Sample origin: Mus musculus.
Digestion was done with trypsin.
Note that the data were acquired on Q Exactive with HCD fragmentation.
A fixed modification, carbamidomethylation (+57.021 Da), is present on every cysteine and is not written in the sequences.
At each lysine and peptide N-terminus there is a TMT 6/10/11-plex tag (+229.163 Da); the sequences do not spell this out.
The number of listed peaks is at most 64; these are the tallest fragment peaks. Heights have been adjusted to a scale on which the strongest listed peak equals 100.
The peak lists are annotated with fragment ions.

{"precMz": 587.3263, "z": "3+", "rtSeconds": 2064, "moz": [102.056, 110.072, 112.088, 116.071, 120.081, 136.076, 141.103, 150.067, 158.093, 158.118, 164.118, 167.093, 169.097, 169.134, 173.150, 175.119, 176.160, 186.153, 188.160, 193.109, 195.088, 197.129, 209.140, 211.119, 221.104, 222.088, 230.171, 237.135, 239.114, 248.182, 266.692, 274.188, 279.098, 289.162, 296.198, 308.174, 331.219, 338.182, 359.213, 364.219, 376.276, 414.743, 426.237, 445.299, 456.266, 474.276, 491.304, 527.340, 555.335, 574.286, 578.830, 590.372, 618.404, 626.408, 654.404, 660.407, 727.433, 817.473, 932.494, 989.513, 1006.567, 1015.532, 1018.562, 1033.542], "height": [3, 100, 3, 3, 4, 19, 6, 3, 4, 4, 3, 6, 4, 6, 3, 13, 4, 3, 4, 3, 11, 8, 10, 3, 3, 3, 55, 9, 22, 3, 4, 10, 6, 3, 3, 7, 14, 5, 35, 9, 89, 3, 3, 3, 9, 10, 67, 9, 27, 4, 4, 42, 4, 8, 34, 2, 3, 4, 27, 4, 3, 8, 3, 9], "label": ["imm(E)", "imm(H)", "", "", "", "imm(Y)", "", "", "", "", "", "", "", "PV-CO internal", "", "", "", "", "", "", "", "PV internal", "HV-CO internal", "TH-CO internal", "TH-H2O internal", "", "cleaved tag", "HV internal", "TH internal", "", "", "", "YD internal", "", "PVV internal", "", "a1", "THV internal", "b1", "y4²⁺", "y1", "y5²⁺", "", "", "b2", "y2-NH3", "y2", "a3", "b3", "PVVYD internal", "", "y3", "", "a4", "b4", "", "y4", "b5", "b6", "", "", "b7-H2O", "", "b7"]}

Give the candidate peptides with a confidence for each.
EPVVYDTHVN(deam)K (confidence 0.99)

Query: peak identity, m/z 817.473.
The signal at m/z 817.473 is annotated b5: the first 5 residues (EPVVY), charge 1+.

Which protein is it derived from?
Titin (Ttn, A2ASS6), residues 17951 to 17961.